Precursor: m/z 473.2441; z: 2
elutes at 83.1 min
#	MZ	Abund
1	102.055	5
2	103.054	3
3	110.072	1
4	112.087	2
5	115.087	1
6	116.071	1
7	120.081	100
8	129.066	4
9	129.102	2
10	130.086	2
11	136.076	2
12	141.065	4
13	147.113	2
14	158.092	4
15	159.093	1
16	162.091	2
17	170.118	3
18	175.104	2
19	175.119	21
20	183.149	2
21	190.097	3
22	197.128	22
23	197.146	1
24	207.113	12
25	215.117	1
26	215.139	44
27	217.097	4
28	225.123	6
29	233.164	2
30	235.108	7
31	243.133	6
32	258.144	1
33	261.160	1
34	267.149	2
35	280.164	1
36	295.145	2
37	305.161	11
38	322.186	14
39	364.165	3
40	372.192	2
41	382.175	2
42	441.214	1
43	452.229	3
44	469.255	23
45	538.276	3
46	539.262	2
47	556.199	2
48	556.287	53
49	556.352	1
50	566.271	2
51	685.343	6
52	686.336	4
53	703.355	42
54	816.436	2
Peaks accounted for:
a1: 102.055
immonium R-NH3: 112.087
immonium F: 120.081
y1-NH3: 158.092
y1: 175.119
internal FS-CO: 207.113
a2: 215.139
internal FS-H2O: 217.097
b2-H2O: 225.123
internal LF-CO: 233.164
internal FS: 235.108
b2: 243.133
internal LF: 261.160
internal FF-CO: 267.149
internal FF: 295.145
y2-NH3: 305.161
y2: 322.186
internal FSF-H2O: 364.165
b3-H2O: 372.192
internal FSF: 382.175
y3-NH3: 452.229
y3: 469.255
y4-H2O: 538.276
y4-NH3: 539.262
y4: 556.287
y5-H2O: 685.343
y5: 703.355
y6: 816.436
Sequence: ELFSFFR (0.99)
Modified residues: none
Elemental formula: C47H64N10O11
Mass error: -2.1 ppm
Matched intensity: 84%
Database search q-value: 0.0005
From protein: PHD finger protein 3 (PHF3, Q92576)
Residues: 965-971
Organism: Homo sapiens
Precursor neutral mass: 944.474 Da
Stretches of unproven order: none

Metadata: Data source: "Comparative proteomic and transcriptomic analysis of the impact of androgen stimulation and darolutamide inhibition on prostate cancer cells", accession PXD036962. Sample source (organism): Homo sapiens. Recorded for this sample: strain: VCaP; material: prostate cancer cell line. The protein sample was treated with trypsin for digestion. The instrument in this experiment was Q Exactive Plus; ions were fragmented by HCD.